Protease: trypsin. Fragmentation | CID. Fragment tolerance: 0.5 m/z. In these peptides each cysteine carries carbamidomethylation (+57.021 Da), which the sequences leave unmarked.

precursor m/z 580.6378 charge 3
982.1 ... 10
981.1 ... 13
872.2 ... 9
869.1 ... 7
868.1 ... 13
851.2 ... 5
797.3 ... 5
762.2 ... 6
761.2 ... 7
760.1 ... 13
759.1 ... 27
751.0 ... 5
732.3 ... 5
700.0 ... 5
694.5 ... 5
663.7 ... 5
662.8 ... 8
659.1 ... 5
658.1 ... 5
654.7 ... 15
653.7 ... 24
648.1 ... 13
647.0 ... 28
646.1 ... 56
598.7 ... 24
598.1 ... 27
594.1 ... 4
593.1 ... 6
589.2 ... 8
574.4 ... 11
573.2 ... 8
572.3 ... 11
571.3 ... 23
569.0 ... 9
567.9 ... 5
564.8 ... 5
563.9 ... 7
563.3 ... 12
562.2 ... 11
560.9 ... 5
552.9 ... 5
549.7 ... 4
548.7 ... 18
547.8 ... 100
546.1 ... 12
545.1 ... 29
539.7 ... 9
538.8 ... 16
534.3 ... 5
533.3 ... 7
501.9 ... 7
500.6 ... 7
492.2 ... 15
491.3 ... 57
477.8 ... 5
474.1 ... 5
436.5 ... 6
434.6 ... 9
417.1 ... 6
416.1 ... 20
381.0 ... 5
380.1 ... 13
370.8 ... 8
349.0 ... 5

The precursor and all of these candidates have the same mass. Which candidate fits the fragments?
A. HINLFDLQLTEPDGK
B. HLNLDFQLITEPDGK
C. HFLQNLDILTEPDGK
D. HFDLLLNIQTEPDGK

B, peptide HLNLDFQLITEPDGK.

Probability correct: 0.99
Explained peaks: 380.1 y7++; 416.1 y4; 417.1 y4 isotope; 434.6 b7++; 436.5 y8++; 491.3 b8++; 500.6 y9++; 545.1 y5; 546.1 y5 isotope; 547.8 b9++; 593.1 b5; 598.1 b10++; 646.1 y6; 647.0 y6 isotope; 653.7 b11-H2O++; 662.8 b11++; 759.1 y7; 760.1 y7 isotope; 797.3 b14++; 868.1 b7; 869.1 b7 isotope; 872.2 y8; 981.1 b8